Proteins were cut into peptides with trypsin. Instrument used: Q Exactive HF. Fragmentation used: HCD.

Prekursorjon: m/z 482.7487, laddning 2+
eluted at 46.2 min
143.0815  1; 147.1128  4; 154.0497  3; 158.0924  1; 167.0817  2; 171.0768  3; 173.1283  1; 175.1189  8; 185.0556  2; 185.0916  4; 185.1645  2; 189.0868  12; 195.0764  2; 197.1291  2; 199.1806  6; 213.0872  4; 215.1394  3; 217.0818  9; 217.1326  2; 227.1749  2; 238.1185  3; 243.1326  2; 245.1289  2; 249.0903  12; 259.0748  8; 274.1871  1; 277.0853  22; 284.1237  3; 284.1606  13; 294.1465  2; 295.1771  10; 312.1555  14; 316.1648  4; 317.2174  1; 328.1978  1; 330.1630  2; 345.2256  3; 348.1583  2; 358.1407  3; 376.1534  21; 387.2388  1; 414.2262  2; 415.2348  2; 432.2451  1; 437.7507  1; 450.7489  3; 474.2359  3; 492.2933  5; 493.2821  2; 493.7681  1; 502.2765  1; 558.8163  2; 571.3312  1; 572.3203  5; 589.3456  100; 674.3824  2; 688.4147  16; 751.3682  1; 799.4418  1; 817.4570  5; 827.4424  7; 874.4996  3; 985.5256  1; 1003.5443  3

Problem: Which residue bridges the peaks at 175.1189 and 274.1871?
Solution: The gap is 99.0682, which matches valine (V), residue mass 99.0684.

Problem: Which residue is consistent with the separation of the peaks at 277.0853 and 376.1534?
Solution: The observed gap, 99.0681, agrees with the residue mass of valine (V), 99.0684.

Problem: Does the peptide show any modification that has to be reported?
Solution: Yes, as follows: oxidation on M1.

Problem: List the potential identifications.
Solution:
1. M(ox)EVPFAVR 0.99

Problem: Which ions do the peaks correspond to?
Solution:
- 589.3456: y5
- 277.0853: b2
- 376.1534: b3
- 688.4147: y6
- 312.1555: b3-CH4SO
- 249.0903: a2
- 295.1771: y5(2+)
- 175.1189: y1
- 259.0748: b2-H2O
- 817.4570: y7
- 572.3203: y5-NH3
- 492.2933: y4
- 213.0872: b2-CH4SO
- 316.1648: int(PFA)
- 474.2359: p-NH3(2+)
- 450.7489: p-CH4SO(2+)
- 345.2256: y3
- 358.1407: b3-H2O
- 348.1583: a3
- 245.1289: int(PF)
- 415.2348: int(VPFA)
- 217.1326: int(PF-CO)
- 197.1291: int(VP)
- 799.4418: y7-H2O
- 328.1978: y3-NH3
- 158.0924: y1-NH3
- 274.1871: y2
Probably mixed in: SELLESLNKDAVK (3+, m/z 482.60): y1 147.1128, b2 217.0818, y3 317.2174, y4 432.2451, y6 674.3824, y8 874.4996, y9 1003.5443